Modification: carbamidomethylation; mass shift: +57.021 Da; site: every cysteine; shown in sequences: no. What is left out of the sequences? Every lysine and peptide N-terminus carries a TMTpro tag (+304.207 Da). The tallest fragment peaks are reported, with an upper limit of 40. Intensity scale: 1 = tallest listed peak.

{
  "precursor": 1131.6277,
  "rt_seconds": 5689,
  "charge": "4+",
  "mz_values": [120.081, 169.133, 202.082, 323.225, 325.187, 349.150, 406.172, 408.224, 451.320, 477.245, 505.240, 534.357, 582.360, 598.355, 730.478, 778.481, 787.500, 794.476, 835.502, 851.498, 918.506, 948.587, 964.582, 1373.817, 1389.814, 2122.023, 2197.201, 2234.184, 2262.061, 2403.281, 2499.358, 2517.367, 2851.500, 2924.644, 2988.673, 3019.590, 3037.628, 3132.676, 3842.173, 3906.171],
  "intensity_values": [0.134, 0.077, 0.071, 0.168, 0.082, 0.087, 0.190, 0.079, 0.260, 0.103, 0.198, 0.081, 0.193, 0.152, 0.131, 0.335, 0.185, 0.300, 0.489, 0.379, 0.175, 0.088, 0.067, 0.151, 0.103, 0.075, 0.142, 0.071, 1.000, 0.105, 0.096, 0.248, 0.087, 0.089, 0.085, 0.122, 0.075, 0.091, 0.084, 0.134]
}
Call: NSFGVIPSTPLAIHTPLM[Oxidation]PNQSIDVSLPLNTLGPVMK (probable, 90%)
Modified residues: oxidation on M18
Mass error: -0.3 ppm
Share of listed intensity explained: 32%
Protein's organism: Rattus norvegicus
Neutral mass: 4522.482 Da
Residues the ladder does not order: N1-M18, P19-D24, V25-L27, P28-T31, P34-V35
Explained peaks:
835.50	y5
778.48	y4
451.32	y1
582.36	y2
1373.82	y10
2197.20	b18
120.08	immonium F
3019.59	b26-H2O
3132.68	b27-H2O
948.59	y6
2851.50	b24
325.19	internal PLN

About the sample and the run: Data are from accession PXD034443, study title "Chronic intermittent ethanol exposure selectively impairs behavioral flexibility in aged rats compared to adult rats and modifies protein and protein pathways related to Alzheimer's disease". The sample under study is from Rattus norvegicus. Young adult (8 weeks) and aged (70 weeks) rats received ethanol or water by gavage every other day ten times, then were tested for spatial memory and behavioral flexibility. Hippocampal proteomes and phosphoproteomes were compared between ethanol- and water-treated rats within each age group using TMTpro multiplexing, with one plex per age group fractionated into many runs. Conditions of this sample: material: hippocampus; time: aged (70 weeks old at start); tmt mix: ethanol gavage and water gavage rats; fraction: 19. Digestion protease: trypsin. Instrument | Q Exactive HF.